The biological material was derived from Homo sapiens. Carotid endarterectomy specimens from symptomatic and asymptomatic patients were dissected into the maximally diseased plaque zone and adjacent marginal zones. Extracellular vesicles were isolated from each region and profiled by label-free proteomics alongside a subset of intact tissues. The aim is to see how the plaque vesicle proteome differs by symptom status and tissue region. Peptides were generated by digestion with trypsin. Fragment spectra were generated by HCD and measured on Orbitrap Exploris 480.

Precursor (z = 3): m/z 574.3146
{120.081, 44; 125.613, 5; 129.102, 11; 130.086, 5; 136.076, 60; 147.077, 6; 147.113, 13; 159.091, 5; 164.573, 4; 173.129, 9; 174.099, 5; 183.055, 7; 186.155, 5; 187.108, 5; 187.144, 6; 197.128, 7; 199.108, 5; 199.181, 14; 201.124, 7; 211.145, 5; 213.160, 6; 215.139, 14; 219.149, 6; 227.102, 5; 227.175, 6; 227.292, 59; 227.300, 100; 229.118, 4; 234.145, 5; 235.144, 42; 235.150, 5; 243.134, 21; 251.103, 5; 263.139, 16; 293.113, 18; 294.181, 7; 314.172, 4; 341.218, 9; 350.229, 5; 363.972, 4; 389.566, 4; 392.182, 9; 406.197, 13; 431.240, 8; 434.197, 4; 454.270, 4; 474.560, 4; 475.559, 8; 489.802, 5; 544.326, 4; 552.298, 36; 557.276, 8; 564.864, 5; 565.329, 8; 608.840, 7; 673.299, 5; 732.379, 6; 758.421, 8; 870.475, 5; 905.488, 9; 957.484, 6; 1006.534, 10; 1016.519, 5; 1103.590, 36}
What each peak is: y1 at 147.113; y2 at 294.181; y3 at 431.240; y4 at 544.326; y6 at 758.421; y7 at 905.488; y8 at 1006.534; y9 at 1103.590; y9²⁺ at 552.298; y10²⁺ at 608.840; b2 at 263.139; b3 at 392.182; y1-H2O at 129.102; y1-NH3 at 130.086; a2 at 235.144; internal-PT at 199.108; internal-IL-CO at 199.181; internal-LP at 211.145; internal-VL at 213.160; internal-EI-CO at 215.139; internal-IL at 227.175; internal-EI at 243.134; internal-YE at 293.113; internal-YEI at 406.197; imm. F at 120.081; imm. Y at 136.076
Peptide candidates:
  VYEILPTFDVLHFK	99%
Molecular formula: C85H125N17O21 | Matched intensity: 54% | Backbone bonds with an ion: 11 of 13 | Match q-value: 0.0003 | Taxon: Homo sapiens | Order not shown by the fragments: V1-Y2, D9-V10